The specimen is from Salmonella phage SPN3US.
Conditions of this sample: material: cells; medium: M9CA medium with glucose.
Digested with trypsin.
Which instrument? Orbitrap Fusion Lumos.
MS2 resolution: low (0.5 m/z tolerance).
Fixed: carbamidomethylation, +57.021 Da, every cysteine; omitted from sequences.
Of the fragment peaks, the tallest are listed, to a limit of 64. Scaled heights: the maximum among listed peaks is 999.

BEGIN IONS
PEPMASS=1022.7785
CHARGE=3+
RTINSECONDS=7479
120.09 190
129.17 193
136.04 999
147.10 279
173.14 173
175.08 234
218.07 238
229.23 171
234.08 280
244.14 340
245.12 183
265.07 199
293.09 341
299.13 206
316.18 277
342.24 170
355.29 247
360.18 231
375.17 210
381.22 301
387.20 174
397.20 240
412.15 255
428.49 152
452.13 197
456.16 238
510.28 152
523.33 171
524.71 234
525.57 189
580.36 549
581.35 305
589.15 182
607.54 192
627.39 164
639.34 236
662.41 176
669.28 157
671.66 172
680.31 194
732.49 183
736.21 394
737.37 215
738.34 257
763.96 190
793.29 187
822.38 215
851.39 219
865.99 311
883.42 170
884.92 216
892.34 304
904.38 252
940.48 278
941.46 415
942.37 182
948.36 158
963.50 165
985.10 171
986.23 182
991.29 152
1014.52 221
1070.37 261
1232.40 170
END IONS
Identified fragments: imm(F) (120.09), y1-H2O (129.17), imm(Y) (136.04), y1 (147.10), b2 (173.14), y2 (218.07), b3 (244.14), y3 (381.22), y4 (452.13), y5 (523.33), y6 (580.36), y7-NH3 (662.41), y8 (736.21), y9 (883.42), y17²⁺ (892.34), y10 (940.48), b10-H2O (948.36), y12 (1232.40)
Best hit: DGAYESNGDGFGLSATYEYEGFGVGAAYAK (confidence 90%)
Modified residues: none | Cleavages seen: 13 of 29 | Neutral mass: 3065.314 Da